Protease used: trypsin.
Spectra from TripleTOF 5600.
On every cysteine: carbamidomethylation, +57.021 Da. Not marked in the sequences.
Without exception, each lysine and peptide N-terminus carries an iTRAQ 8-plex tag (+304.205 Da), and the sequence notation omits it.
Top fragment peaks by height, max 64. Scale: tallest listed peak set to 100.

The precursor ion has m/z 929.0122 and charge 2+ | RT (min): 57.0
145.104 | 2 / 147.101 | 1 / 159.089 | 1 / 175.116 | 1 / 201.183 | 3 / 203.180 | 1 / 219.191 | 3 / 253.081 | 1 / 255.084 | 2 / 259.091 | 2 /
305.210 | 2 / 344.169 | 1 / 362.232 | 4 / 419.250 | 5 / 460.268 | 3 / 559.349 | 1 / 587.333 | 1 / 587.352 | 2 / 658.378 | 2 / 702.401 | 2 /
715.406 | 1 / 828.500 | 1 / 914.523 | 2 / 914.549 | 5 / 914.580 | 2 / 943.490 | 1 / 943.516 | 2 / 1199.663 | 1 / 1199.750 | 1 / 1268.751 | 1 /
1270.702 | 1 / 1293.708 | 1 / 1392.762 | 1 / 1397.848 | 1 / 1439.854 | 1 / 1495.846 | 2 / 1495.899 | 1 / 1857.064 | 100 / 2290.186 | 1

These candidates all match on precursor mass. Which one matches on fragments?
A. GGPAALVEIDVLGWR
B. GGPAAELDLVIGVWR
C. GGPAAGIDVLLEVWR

C, that is, GGPAAGIDVLLEVWR. Totals of matched b and y ions: 9 for A, 9 for B and 15 for C.

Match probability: 0.99
What each peak is:
159.089 Imm-W
175.116 y1
344.169 y2-NH3
362.232 b1
419.250 b2
460.268 y3
559.349 a4
587.352 b4
658.378 b5
702.401 y5
715.406 b6
828.500 b7
914.549 y7
943.516 b8
1199.663 y10
1268.751 b11
1270.702 y11
1495.846 y14
1857.064 precursor